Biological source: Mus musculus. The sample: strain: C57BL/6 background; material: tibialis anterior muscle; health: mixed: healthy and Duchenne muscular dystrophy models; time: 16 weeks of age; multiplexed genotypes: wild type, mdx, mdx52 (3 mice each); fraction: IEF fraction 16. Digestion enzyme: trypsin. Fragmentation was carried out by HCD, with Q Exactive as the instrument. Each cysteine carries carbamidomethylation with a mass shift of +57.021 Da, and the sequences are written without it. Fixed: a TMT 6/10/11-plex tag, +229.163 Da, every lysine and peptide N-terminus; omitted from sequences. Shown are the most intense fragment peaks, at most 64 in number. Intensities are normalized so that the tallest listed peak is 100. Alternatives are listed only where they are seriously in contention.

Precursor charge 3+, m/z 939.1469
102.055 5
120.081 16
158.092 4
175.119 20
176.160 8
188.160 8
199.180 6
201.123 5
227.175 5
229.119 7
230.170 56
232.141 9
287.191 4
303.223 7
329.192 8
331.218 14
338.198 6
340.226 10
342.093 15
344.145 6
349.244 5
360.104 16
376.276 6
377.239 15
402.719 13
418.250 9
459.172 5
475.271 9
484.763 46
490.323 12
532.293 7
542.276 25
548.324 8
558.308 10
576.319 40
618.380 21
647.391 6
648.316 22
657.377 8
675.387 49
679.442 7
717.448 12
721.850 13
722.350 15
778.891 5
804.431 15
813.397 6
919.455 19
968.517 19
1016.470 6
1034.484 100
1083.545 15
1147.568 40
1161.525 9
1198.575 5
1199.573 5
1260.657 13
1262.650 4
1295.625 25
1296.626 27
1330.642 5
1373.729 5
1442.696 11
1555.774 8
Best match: TSGTVEDDLIIFPDDCEFKR, firm, 99%
PTMs: only the fixed ones
Chemical formula: C118[13C]8H197N27[15N]2O41S
Monoisotopic mass: 2814.4152 Da
Precursor error: +1.3 ppm
Intensity explained: 83%
Backbone bonds with an ion: 17 of 19
Neutral mass: 2814.419 Da
Fragment ions: 175.119 y1, 679.442 y3, 340.226 y3++, 968.517 y5, 484.763 y5++, 1083.545 y6, 542.276 y6++, 1198.575 y7, 1295.625 y8, 648.316 y8++, 1442.696 y9, 721.850 y9++, 1555.774 y10, 331.218 b1, 418.250 b2, 475.271 b3, 576.319 b4, 675.387 b5, 804.431 b6, 919.455 b7, 1034.484 b8, 1147.568 b9, 1260.657 b10, 1373.729 b11, 158.092 y1-NH3, 558.308 b4-H2O, 657.377 b5-H2O, 1016.470 b8-H2O, 303.223 a1, 548.324 a4, 647.391 a5, 199.180 int LI-CO, 201.123 int TV, 227.175 int LI, 229.119 int VE, 342.093 int EDD-H2O, 344.145 int VED, 360.104 int EDD, 459.172 int VEDD, 102.055 immonium E, 120.081 immonium F, 230.170 tag ion, 722.350 y9++ iso1, 1199.573 y7 iso1, 1296.626 y8 iso1